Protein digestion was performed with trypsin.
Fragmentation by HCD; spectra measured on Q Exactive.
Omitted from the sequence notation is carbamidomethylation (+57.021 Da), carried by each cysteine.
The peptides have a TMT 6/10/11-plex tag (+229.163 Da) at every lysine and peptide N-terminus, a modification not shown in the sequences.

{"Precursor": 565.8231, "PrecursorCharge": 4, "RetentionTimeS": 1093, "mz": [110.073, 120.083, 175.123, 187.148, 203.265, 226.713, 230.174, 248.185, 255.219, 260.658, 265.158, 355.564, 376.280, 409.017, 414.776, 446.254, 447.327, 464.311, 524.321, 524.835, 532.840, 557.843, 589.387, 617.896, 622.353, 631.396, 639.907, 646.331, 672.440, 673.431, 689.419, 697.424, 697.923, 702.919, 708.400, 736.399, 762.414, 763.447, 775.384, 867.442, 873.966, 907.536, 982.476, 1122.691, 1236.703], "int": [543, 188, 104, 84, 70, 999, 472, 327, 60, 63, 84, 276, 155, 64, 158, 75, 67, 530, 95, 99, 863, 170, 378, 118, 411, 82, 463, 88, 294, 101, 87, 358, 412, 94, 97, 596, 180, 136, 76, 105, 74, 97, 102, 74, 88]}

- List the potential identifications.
  #1 FSTGNMDTLHVRPQAK - 99%

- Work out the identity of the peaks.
  376.280 y1, 447.327 y2, 672.440 y4, 414.776 y5(2+), 464.311 y6(2+), 532.840 y7(2+), 355.564 y7(3+), 589.387 y8(2+), 639.907 y9(2+), 697.424 y10(2+), 622.353 b4, 736.399 b5, 867.442 b6, 982.476 b7, 631.396 y9-NH3(2+), 708.400 a5, 110.073 immonium H, 120.083 immonium F, 230.174 whole tag, 697.923 y10(2+) 13C